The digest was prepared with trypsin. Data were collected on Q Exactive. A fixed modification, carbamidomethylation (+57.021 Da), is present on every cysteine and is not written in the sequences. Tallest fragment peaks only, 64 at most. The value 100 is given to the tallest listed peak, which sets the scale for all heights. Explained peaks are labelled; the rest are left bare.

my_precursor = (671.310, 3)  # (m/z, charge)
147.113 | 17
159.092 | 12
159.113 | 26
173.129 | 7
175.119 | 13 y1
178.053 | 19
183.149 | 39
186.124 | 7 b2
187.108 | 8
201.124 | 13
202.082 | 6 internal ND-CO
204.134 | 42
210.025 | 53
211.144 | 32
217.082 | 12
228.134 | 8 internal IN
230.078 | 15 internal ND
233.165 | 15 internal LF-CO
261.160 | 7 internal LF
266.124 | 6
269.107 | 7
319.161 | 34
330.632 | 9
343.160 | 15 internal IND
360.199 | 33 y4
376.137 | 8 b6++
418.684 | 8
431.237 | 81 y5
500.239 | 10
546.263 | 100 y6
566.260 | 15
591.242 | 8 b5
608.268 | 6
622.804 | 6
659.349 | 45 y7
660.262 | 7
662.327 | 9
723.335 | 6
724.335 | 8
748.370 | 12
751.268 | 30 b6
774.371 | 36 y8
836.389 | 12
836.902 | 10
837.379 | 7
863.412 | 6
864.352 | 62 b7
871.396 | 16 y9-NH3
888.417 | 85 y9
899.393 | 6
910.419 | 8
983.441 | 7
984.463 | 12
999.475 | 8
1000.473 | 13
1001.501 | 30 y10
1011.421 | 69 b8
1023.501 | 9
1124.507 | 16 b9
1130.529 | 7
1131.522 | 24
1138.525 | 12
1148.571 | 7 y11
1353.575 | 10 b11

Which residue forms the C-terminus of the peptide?
Arginine (R)

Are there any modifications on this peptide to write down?
None to report.

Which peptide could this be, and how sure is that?
KGNMCCLFINDLDAGAGR, probability 0.99

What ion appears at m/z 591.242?
m/z: 591.242 | Ion: b5 | Description: the first 5 residues (KGNMC), charge 1+

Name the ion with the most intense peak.
The signal at m/z 546.263 is annotated y6: the last 6 residues (DAGAGR), charge 1+.